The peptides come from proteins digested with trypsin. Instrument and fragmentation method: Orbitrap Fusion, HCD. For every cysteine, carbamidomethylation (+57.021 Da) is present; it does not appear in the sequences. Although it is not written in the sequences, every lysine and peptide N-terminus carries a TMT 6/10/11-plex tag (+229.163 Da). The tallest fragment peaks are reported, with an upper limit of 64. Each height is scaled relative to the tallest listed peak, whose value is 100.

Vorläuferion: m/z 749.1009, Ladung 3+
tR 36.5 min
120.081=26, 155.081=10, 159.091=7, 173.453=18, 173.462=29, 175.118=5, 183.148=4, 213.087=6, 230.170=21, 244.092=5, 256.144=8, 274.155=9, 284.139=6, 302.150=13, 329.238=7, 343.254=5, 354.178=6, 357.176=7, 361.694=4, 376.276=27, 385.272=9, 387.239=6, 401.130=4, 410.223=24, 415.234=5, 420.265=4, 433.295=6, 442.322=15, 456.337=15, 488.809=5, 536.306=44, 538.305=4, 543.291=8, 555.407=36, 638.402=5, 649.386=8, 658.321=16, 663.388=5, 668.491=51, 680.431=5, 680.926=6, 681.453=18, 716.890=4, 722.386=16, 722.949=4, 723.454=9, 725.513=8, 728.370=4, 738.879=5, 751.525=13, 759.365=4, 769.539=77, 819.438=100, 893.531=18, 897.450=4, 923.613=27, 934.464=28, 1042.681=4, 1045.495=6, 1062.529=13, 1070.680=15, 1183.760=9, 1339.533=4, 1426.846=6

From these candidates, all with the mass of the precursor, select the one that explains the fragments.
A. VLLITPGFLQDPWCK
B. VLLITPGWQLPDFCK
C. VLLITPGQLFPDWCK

Candidate A, VLLITPGFLQDPWCK. The b and y ion matches total 18 for A, 9 for B and 12 for C.

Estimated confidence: almost certain
Fragment annotation: imm(F) 120.081 | internal-PG 155.081 | imm(W) 159.091 | internal-DP 213.087 | whole tag 230.170 | internal-QD 244.092 | internal-PW-CO 256.144 | internal-PW 284.139 | internal-PGF 302.150 | b1 329.238 | internal-LQD 357.176 | y3^2 361.694 | y1 376.276 | y4^2 410.223 | internal-PGFL 415.234 | b2 442.322 | y2 536.306 | internal-PGFLQ 543.291 | b3 555.407 | internal-PGFLQD 658.321 | b4 668.491 | y3 722.386 | y10^2 738.879 | b5-H2O 751.525 | b5 769.539 | y4 819.438 | b7 923.613 | y5 934.464 | a8 1042.681 | y6-NH3 1045.495 | y6 1062.529 | b8 1070.680 | b9 1183.760 | b11 1426.846